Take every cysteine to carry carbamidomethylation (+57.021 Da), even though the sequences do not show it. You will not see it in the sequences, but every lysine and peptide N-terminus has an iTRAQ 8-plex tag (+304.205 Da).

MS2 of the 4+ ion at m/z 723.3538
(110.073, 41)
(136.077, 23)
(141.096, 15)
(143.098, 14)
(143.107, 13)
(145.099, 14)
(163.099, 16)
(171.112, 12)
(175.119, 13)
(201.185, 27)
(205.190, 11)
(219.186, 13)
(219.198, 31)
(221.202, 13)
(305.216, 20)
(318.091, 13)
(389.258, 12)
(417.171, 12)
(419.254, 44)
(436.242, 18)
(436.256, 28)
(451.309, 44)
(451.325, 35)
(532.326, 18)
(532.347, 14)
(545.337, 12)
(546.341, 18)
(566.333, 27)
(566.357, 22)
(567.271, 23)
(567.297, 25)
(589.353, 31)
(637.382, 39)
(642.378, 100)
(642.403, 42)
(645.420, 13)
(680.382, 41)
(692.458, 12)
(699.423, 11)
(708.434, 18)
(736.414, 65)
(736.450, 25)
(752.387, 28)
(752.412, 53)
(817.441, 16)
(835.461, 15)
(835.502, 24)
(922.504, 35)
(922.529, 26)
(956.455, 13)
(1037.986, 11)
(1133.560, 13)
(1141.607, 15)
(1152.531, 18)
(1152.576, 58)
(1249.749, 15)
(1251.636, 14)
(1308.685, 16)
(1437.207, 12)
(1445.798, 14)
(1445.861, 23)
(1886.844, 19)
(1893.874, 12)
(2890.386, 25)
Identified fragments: 110.073 = imm(H), 136.077 = imm(Y), 175.119 = y_1, 305.216 = whole tag, 389.258 = y_3, 436.256 = b_1, 545.337 = y_5, 567.297 = b_2, 642.403 = y_6, 680.382 = b_3, 817.441 = b_4, 1886.844 = b_12, 1893.874 = y_16-17
ID: MMLHYNQDRDDYFNTPGVLTR
P(correct): 90%
Modifications: only the fixed ones
Elemental formula: C119[13C]7H192N35[15N]O38S2
Mass error: +0.6 ppm
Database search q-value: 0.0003
Neutral mass: 2889.386 Da
Order taken from the database: Y5-Y12, F13-T15, G17-V18, L19-T20

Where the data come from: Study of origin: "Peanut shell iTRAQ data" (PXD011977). Species: Arachis hypogaea. Sample details: run type: fraction series; material: shell; extract: high-pH reversed-phase peptide fraction; itraq channels: mixed treatment conditions. The proteins underwent trypsin digestion. Analysis was carried out on TripleTOF 5600.